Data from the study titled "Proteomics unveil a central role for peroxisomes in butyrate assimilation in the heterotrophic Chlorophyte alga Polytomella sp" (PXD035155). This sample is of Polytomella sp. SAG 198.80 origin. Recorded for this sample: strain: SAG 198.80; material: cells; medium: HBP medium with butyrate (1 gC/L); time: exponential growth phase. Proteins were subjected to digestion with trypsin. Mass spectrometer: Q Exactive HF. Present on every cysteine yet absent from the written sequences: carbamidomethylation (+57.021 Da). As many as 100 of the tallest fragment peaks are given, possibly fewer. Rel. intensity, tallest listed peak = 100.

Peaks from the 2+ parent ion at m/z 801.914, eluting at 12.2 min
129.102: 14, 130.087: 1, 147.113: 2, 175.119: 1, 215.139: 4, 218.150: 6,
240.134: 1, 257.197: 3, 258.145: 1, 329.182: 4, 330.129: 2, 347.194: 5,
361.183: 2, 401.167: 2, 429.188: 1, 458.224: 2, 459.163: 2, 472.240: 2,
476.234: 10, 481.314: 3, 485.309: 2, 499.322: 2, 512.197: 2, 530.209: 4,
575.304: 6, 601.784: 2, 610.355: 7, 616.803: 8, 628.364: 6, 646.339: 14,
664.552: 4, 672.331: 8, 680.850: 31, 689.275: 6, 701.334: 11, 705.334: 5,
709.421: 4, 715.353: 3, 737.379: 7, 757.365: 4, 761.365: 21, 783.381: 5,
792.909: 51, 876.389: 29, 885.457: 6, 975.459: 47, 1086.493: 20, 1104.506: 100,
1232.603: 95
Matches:
1. EIKKEVDDAVEEAK (high)
Elemental formula: C68H115N17O27
Matched intensity: 89%
Source protein: Pyruvate dehydrogenase E1 component subunit alpha (PPAR00522_LOCUS11481, A0A7S0UY10)
Precursor neutral mass: 1601.813 Da
Peak annotations:
  147.113 y1
  218.150 y2
  347.194 y3
  476.234 y4
  575.304 y5
  646.339 y6
  761.365 y7
  876.389 y8
  975.459 y9
  1104.506 y10
  1232.603 y11
  616.803 y11^2
  680.850 y12^2
  499.322 b4
  628.364 b5
  129.102 y1-18
  130.087 y1-17
  329.182 y3-18
  458.224 y4-18
  1086.493 y10-18
  672.331 y12-17^2
  481.314 b4-18
  610.355 b5-18
  709.421 b6-18
  215.139 a2
  792.909 p-18^2
  240.134 int KE-18
  257.197 int KK
  258.145 int KE
  330.129 int VDD
  401.167 int VDDA
  472.240 int KEVD
  485.309 int KKEV